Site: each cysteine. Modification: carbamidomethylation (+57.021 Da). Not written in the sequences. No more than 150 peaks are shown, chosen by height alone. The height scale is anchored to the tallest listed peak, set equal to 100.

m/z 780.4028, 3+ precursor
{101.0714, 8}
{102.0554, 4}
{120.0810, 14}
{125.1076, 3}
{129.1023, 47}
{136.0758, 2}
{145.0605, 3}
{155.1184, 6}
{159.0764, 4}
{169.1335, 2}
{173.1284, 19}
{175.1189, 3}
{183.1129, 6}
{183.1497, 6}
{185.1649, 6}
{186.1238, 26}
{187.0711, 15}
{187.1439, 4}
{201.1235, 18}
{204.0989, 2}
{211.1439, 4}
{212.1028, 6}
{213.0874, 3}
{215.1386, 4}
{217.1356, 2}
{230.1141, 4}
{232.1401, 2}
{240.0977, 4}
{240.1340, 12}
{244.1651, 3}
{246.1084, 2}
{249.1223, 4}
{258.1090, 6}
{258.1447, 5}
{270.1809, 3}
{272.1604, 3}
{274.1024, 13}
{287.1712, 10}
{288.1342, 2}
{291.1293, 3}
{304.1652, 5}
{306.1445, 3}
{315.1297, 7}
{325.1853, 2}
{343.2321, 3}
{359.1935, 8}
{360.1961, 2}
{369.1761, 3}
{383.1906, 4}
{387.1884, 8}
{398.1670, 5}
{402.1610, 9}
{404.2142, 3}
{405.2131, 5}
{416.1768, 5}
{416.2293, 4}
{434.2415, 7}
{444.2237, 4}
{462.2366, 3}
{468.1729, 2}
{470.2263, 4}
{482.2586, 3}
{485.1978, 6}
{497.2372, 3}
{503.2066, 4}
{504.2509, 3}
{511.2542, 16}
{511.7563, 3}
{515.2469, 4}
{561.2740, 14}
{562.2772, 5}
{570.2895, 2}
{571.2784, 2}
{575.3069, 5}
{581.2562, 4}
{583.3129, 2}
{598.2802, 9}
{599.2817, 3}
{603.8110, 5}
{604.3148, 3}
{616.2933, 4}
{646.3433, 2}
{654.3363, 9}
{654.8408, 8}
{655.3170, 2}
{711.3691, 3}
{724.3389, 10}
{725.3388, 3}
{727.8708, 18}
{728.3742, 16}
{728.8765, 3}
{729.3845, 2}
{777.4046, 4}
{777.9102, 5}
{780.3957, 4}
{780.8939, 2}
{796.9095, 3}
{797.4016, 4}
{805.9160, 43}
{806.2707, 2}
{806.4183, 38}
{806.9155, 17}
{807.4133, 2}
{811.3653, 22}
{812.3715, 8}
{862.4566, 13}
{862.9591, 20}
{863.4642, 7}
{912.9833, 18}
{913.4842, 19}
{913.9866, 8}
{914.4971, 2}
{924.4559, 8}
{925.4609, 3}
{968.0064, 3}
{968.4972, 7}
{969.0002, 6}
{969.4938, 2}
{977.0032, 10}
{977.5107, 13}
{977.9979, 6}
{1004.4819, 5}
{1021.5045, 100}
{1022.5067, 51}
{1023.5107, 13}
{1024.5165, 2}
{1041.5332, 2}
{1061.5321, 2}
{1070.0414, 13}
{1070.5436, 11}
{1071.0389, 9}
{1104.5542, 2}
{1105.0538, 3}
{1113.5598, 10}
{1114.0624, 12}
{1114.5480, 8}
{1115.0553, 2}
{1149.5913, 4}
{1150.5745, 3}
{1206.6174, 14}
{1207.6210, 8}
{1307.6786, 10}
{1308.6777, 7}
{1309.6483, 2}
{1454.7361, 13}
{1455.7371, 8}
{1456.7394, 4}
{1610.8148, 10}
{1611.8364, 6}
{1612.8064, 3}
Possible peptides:
  LSGEQTIGVFTGKPLSYGGSQGR: 0.99
Modified residues: none; Chemical formula: C102H163N29O34; Calculated mass: 2338.1917 Da; Precursor neutral mass: 2338.187 Da
Labelled peaks:
mz,ion
101.0714,imm Q
102.0554,imm E
120.0810,imm F
136.0758,imm Y
145.0605,internal SG
159.0764,internal TG
173.1284,a2
175.1189,y1
183.1129,b2-H2O
183.1497,internal PL-CO
186.1238,internal GK
187.0711,internal GE
187.1439,internal TI-CO
201.1235,b2
211.1439,internal PL
212.1028,internal QT-H2O
215.1386,internal TI
230.1141,internal QT
232.1401,y2
240.0977,internal EQ-H2O
240.1340,b3-H2O
249.1223,internal FT
258.1090,internal EQ
258.1447,b3
270.1809,internal IGV
272.1604,internal TIG
274.1024,internal SGE
287.1712,internal TGK
288.1342,internal FTG-H2O
304.1652,internal GVF
306.1445,internal FTG
315.1297,internal GEQ
359.1935,a4
360.1961,a4 M+1
369.1761,b4-H2O
387.1884,b4
402.1610,internal SGEQ
405.2131,internal GVFT
416.1768,internal GEQT
434.2415,internal FTGK
497.2372,b5-H2O
504.2509,y5
511.2542,y10++
511.7563,y10++ M+1
515.2469,b5
561.2740,y6
562.2772,y6 M+1
575.3069,y11++
598.2802,b6-H2O
599.2817,b6-H2O M+1
603.8110,y12++
604.3148,y12++ M+1
616.2933,b6
654.3363,y13++
654.8408,y13++ M+1
711.3691,b7-H2O
724.3389,y7
725.3388,y7 M+1
727.8708,y14++
728.3742,y14++ M+1
728.8765,y14++ M+2
729.3845,y14++ M+3
777.4046,y15++
777.9102,y15++ M+1
796.9095,y16-H2O++
797.4016,y16-NH3++
805.9160,y16++
806.4183,y16++ M+1
806.9155,y16++ M+2
807.4133,y16++ M+3
811.3653,y8
812.3715,y8 M+1
862.4566,y17++
862.9591,y17++ M+1
863.4642,y17++ M+2
912.9833,y18++
913.4842,y18++ M+1
913.9866,y18++ M+2
924.4559,y9
925.4609,y9 M+1
968.0064,y19-H2O++
968.4972,y19-NH3++
969.0002,y19-NH3++ M+1
969.4938,y19-NH3++ M+2
977.0032,y19++
977.5107,y19++ M+1
1004.4819,y10-NH3
1021.5045,y10
1022.5067,y10 M+1
1023.5107,y10 M+2
1024.5165,y10 M+3
1041.5332,y20++
1061.5321,y21-NH3++
1070.0414,y21++
1070.5436,y21++ M+1
1071.0389,y21++ M+2
1104.5542,y22-H2O++
1105.0538,y22-NH3++
1113.5598,y22++
1114.0624,y22++ M+1
1149.5913,y11
1206.6174,y12
1207.6210,y12 M+1
1307.6786,y13
1308.6777,y13 M+1
1454.7361,y14
1455.7371,y14 M+1
1456.7394,y14 M+2
1610.8148,y16

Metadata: Enzymatic digestion was performed using trypsin. Fragmentation was carried out by HCD, with Q Exactive HF as the instrument.